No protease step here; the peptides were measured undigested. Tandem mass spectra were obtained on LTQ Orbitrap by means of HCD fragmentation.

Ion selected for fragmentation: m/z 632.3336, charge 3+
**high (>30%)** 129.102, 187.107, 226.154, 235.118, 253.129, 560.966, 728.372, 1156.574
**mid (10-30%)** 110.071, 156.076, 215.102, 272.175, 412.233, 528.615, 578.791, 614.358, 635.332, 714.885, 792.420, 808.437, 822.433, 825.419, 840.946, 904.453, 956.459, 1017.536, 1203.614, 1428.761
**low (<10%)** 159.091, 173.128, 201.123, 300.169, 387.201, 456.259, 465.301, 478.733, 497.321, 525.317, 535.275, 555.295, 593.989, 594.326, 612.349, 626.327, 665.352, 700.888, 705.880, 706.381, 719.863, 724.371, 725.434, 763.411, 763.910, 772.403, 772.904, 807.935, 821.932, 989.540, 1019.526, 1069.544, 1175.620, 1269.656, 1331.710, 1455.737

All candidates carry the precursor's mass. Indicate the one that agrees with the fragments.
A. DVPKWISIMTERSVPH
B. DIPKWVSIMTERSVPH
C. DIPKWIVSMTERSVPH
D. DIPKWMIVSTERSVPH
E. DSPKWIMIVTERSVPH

A
Matched b and y ion counts: 20 for A, 12 for B, 8 for C, 6 for D and 6 for E.

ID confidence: confident
Labelled peaks: 110.071 imm(H), 156.076 y1, 159.091 imm(W), 173.128 IS-CO internal, 187.107 a2, 201.123 IS internal, 215.102 b2, 226.154 PK internal, 235.118 y2-H2O, 253.129 y2, 272.175 WI-CO internal, 300.169 WI internal, 387.201 WIS internal, 412.233 PKW internal, 478.733 y8++, 525.317 PKWI internal, 528.615 y13+++, 535.275 y9++, 560.966 y14+++, 578.791 y10++, 593.989 y15+++, 594.326 y15+++ iso1, 612.349 PKWIS internal, 626.327 b5, 635.332 y11++, 719.863 y12-NH3++, 724.371 y6, 725.434 PKWISI internal, 728.372 y12++, 772.403 b13++, 772.904 b13++ iso1, 792.420 y13++, 808.437 b7-H2O, 821.932 b14++, 822.433 b14++ iso1, 825.419 y7, 840.946 y14++, 956.459 y8, 1069.544 y9, 1156.574 y10, 1269.656 y11, 1455.737 y12